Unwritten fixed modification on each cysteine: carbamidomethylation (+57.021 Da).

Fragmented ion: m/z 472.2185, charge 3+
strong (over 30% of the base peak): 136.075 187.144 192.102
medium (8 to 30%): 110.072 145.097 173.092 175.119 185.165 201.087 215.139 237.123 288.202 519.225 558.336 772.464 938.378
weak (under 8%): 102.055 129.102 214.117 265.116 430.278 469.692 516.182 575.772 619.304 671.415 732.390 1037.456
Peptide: YTLVDGHICHEA
Conf.: very likely, 90%
Lower-ranked matches: none
Error: -0.7 ppm
Share of listed intensity explained: 61%
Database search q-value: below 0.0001
Protein: Dihydroorotase-like protein (pyrC', Q88D29)
Observed mass: 1413.634 Da
Residues whose order the peaks leave open: Y1-T2, D5-I8, C9-A12
Fragment matches: 102.06 is Imm-E, 110.07 is Imm-H, 136.08 is Imm-Y, 187.14 is TL-CO internal, 201.09 is y2-H2O, 215.14 is TL internal, 237.12 is a2, 265.12 is b2, 469.69 is y8(2+), 516.18 is y4, 519.23 is y9(2+), 575.77 is y10(2+), 938.38 is y8, 1037.46 is y9

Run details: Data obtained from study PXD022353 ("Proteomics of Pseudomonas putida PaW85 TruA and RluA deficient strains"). This one is from Pseudomonas putida KT2440. Recorded for this sample: strain: PaW85 (KT2440 isogenic); material: whole cells; genotype: wild type; medium: M9 glucose + casamino acids; time: mid-log phase. For digestion, trypsin was used. The mass spectrometer was LTQ Orbitrap XL.